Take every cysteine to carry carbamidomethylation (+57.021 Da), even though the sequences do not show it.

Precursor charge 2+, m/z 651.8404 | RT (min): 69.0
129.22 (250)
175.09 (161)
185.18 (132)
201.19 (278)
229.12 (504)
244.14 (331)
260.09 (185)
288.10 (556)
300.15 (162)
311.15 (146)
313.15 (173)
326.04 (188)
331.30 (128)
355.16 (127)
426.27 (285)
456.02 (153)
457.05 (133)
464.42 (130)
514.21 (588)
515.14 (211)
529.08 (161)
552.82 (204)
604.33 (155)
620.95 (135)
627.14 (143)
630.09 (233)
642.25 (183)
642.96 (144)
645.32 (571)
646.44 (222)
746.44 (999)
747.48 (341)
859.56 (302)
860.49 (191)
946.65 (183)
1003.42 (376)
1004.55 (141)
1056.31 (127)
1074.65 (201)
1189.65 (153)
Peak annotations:
| m/z | ion |
|---|---|
| 175.09 | y1 |
| 288.10 | y2 |
| 514.21 | y4 |
| 645.32 | y5 |
| 746.44 | y6 |
| 859.56 | y7 |
| 946.65 | y8 |
| 1003.42 | y9 |
| 1074.65 | y10 |
| 1189.65 | y11 |
| 229.12 | b2 |
| 300.15 | b3 |
| 426.27 | b5-H2O |
| 201.19 | a2 |
| 642.96 | precursor-H2O++ |
| 515.14 | y4 13C |
| 646.44 | y5 13C |
| 747.48 | y6 13C |
| 860.49 | y7 13C |
| 1004.55 | y9 13C |
Proposed sequence: LDAGSLTMPELR - secure
Molecular formula: C55H95N15O19S; Calculated mass: 1301.6649 Da; Precursor error: +1.0 ppm; Explained intensity: 66%; Bond coverage: 10 of 11; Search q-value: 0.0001; Order not fixed by the main ion series: P9-E10

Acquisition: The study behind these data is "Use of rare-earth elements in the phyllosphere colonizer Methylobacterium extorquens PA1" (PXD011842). The analysed material came from Methylorubrum extorquens PA1. Sample conditions: strain: PA1; material: bacterial cells; setting: in planta (Arabidopsis thaliana phyllosphere). Protein cleavage by trypsin. These are HCD spectra acquired on Orbitrap Fusion. Fragment masses are of low resolution, good to about 0.5 m/z.